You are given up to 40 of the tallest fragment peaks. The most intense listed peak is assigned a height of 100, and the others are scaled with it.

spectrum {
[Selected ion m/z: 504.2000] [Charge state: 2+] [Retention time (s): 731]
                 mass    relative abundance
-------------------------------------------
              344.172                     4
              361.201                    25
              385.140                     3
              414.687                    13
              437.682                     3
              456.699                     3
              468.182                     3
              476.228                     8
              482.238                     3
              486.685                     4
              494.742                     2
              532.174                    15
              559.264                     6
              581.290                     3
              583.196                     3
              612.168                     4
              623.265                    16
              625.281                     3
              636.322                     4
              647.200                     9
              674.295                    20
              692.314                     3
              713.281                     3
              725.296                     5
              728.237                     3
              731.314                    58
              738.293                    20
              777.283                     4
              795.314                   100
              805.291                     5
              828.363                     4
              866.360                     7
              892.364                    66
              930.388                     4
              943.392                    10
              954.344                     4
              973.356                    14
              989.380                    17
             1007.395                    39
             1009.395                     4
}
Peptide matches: {"DPGDM(ox)DWR": 0.99}
Modifications: oxidation on M5; Chemical formula: C41H58N12O16S; Theoretical neutral mass: 1006.3814 Da; Precursor error: +4.0 ppm; Explained intensity: 76%; Precursor neutral mass: 1006.385 Da; Specificity: one end was not made by the enzyme; Residues the ladder does not order: W7-R8
Fragment annotation:
  795.314 y6
  892.364 y7
  731.314 y6-CH4SO
  1007.395 prec
  361.201 y2
  738.293 y5
  674.295 y5-CH4SO
  623.265 y4
  532.174 b5
  647.200 b6
  476.228 y3
  559.264 y4-CH4SO
  828.363 y7-CH4SO
  344.172 y2-NH3
  437.682 y7-H2O^2
  385.140 b4

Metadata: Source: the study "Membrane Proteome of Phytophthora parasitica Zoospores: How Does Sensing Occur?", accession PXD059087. In terms of species, the sample is from Phytophthora nicotianae. The sample: material: zoospore flagella membrane fraction; time: zoospore stage; medium: V8 liquid medium, then 2% water agar for 7 days, zoospores released in water; extract: membrane-enriched (Mem-PER), SDS-PAGE gel band in-gel tryptic digest. Digested with trypsin. Acquisition was done on timsTOF Pro.